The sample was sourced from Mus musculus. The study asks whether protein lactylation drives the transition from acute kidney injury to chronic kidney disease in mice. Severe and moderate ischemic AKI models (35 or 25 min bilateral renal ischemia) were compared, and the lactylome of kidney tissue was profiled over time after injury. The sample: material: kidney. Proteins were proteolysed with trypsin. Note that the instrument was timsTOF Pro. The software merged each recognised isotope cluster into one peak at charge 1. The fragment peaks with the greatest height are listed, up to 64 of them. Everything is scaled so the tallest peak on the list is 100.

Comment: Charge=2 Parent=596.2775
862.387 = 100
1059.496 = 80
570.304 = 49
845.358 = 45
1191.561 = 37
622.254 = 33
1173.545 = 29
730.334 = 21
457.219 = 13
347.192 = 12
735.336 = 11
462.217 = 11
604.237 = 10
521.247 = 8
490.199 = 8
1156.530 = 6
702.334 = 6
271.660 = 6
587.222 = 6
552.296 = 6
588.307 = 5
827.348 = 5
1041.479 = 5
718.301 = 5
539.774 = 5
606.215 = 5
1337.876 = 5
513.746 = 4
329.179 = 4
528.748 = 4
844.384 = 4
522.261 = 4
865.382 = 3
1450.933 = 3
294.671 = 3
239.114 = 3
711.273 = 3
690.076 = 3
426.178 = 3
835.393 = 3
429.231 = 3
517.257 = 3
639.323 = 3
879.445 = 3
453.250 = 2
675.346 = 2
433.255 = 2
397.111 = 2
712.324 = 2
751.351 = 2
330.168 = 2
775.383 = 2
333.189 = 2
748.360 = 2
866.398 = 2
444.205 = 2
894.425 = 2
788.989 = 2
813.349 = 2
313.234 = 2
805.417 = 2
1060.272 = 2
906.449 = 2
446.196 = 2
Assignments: [(347.192, "y2+"), (462.217, "y3+"), (622.254, "y4+"), (735.336, "y5+"), (239.114, "b2+"), (457.219, "b4+"), (570.304, "b5+"), (730.334, "b6+"), (845.358, "b7+"), (1059.496, "b8+"), (330.168, "y2-NH3+"), (444.205, "y3-H2O+"), (604.237, "y4-H2O+"), (718.301, "y5-NH3+"), (865.382, "y6-NH3+"), (552.296, "b5-H2O+"), (712.324, "b6-H2O+"), (827.348, "b7-H2O+"), (1041.479, "b8-H2O+"), (521.247, "b8-H2O++"), (490.199, "internal C[+57.0215]DK[+86.0368]")]
Ranked matches:
  HTAFIC[+57.0215]DK[+86.0368]N (confidence 90%)
Mods: carbamidomethylation on C6 and hydroxyisobutyrylation on K8
Error: +1.2 ppm
Share of listed intensity explained: 54%
Bonds covered: 6 of 8
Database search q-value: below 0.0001
Protein: Phosphopantothenate--cysteine ligase (Ppcs, Q8VDG5)
Protein's organism: Mus musculus
Neutral mass: 1190.540 Da
Order not fixed by the main ion series: H1-T2, A3-F4